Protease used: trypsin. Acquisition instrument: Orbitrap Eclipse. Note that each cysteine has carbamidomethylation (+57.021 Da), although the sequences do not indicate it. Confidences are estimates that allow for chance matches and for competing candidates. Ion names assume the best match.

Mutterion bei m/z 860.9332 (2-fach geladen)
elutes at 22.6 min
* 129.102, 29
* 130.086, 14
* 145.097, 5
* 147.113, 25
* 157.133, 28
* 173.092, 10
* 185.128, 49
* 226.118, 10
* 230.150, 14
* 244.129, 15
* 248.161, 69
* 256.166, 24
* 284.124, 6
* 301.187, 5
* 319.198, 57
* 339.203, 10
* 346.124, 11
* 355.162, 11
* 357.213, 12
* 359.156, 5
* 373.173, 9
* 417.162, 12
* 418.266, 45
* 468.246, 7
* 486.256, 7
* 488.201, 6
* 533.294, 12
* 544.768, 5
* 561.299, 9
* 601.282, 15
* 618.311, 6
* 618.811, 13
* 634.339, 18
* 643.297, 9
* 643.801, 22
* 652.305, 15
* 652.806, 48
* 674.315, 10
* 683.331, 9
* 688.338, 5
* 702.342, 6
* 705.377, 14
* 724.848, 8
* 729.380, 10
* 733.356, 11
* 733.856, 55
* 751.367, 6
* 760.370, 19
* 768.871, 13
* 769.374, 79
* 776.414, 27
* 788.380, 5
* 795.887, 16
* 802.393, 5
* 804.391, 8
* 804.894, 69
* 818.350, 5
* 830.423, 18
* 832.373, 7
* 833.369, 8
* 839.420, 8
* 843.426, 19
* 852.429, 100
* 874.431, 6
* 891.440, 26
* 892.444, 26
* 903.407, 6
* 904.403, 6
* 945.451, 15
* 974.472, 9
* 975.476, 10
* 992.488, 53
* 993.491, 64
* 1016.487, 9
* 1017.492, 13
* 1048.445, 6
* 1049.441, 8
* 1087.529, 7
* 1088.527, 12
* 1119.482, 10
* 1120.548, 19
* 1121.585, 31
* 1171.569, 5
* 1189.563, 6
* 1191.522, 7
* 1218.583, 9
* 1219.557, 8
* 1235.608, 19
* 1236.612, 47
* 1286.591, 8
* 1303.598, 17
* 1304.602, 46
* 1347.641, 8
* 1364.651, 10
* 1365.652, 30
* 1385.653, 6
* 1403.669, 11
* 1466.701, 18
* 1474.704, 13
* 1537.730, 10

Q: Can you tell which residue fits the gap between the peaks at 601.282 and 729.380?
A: The two peaks differ by 128.098; this matches lysine (K), residue mass 128.095.

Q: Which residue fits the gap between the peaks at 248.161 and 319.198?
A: The match is alanine (A): gap 71.037, residue mass 71.037.

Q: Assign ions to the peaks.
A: 147.11 y1+ | 248.16 y2+ | 319.20 y3+ | 418.27 y4+ | 533.29 y5+ | 634.34 y6+ | 705.38 y7+ | 776.41 y8+ | 891.44 y9+ | 992.49 y10+ | 1235.61 y12+ | 618.31 y12++ | 1364.65 y13+ | 733.36 y14++ | 768.87 y15++ | 804.39 y16++ | 185.13 b2+ | 256.17 b3+ | 357.21 b4+ | 486.26 b5+ | 601.28 b6+ | 729.38 b7+ | 830.42 b8+ | 945.45 b9+ | 1016.49 b10+ | 1087.53 b11+ | 1303.60 b13+ | 652.31 b13++ | 129.10 y1-H2O+ | 130.09 y1-NH3+ | 230.15 y2-H2O+ | 301.19 y3-H2O+ | 974.47 y10-H2O+ | 1218.58 y12-NH3+ | 674.32 y13-NH3++ | 339.20 b4-H2O+ | 468.25 b5-H2O+ | 643.30 b13-H2O++ | 1385.65 b14-NH3+ | 157.13 a2+ | 145.10 internal-AT-CO | 173.09 internal-AT | 244.13 internal-DK | 346.12 internal-TED | 355.16 internal-EDK-H2O | 359.16 internal-TDAA | 373.17 internal-EDK | 417.16 internal-ATED | 892.44 y9+ 13C | 975.48 y10-H2O+ 13C | 993.49 y10+ 13C

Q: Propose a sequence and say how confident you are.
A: IAATEDKTDAATDVATK
Posterior probability: 99%

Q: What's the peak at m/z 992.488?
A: The peak at m/z 992.488 is y10+: the last 10 residues (TDAATDVATK), charge 1+.

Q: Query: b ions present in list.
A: b2, b3, b4, b5, b6, b7, b8, b9, b10, b11 and b13.

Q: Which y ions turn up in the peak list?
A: y1, y2, y3, y4, y5, y6, y7, y8, y9, y10, y12, y13, y14, y15 and y16.

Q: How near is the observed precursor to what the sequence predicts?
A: Using the theoretical m/z of 860.9336, one obtains an error of -0.5 ppm.